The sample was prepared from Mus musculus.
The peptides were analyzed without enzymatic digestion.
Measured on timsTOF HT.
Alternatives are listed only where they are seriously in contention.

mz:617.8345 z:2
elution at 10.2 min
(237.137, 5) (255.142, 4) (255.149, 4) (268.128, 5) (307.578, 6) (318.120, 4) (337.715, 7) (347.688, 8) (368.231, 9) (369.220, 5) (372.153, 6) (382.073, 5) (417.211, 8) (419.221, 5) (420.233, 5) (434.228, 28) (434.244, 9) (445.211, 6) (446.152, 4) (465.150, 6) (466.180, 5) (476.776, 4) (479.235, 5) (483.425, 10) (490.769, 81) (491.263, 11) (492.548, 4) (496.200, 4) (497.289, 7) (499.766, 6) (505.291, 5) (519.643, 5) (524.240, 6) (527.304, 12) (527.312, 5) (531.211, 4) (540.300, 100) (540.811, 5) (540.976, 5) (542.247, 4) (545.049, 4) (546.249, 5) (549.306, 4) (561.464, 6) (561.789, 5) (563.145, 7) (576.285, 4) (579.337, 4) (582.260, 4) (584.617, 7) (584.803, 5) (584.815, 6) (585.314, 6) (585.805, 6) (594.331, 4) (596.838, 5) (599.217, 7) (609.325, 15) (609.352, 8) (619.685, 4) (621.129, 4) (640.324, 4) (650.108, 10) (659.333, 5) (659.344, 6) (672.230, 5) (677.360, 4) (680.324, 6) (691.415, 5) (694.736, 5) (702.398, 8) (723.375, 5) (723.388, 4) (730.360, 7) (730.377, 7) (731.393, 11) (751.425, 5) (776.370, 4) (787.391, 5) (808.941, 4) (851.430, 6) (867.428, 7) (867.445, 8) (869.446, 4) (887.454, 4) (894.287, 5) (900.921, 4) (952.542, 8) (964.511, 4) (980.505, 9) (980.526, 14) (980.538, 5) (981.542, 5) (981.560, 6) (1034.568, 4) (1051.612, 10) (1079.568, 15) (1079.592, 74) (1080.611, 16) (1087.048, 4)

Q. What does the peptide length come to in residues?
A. It contains 12 residues.

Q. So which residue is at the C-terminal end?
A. Histidine (H)

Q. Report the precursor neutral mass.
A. 1233.654 Da, calculated as (m/z − 1.00728) × 2.

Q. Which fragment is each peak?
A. 255.14 [y2 +VH], 368.23 [y3 +L], 505.29 [y4 +H], 677.36 [y6 +TA], 445.21 [b5], 659.34 [b7 +IT], 730.38 [b8 +A], 867.45 [b9 +H], 434.23 [b9++], 980.53 [b10 +L], 490.77 [b10++], 1079.59 [b11 +V], 540.30 [b11++], 609.33 [precursor-NH3++]

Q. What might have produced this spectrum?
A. GSGSRITAHLVH [99%]